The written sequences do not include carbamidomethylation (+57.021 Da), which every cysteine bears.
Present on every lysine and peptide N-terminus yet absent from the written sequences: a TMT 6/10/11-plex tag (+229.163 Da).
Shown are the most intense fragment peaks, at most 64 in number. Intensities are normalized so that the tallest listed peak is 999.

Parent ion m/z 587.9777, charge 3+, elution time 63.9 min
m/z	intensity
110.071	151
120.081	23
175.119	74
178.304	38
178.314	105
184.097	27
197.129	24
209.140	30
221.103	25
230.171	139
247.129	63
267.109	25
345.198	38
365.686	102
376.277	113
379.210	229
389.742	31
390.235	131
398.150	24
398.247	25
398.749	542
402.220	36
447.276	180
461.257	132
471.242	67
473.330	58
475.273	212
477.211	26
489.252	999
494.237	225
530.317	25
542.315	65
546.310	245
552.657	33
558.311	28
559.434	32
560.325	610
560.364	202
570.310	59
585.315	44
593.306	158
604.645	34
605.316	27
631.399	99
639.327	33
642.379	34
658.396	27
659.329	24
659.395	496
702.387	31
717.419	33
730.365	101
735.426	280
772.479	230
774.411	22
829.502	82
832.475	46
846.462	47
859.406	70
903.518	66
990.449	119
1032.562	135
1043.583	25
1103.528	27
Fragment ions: b5 (659.395), b4 (546.310), b6 (772.479), y3 (379.210), y4 (494.237), y5 (593.306), immonium H (110.071), cleaved tag (230.171), b8 (1032.562), y8 (990.449), y6(2+) (365.686), y6 (730.365), a5 (631.399), y1 (175.119), y7 (859.406), b7 (903.518), b9(2+) (585.315), y9 (1103.528), y4-17 (477.211), int. MEH (398.150), immonium F (120.081)
Best hit: ATSGIIMEHVN[+0.9840]GFR (confidence 0.99)
Modified residues: deamidation on N11
Molecular formula: C74[13C]4H125N20[15N]O23S
Calculated mass: 1760.9082 Da
Matched intensity: 37%
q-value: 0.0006
Neutral mass: 1760.911 Da
Residues the ladder does not order: A1-G4, G12-F13

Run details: The sample was obtained from Arabidopsis thaliana. Sample conditions: strain: Col-4; material: seedlings; genotype: wild type; medium: half-strength Murashige and Skoog, 1% sucrose, agar; fraction: 5. Protein digestion was performed with trypsin. Setup: Orbitrap Fusion Lumos, HCD.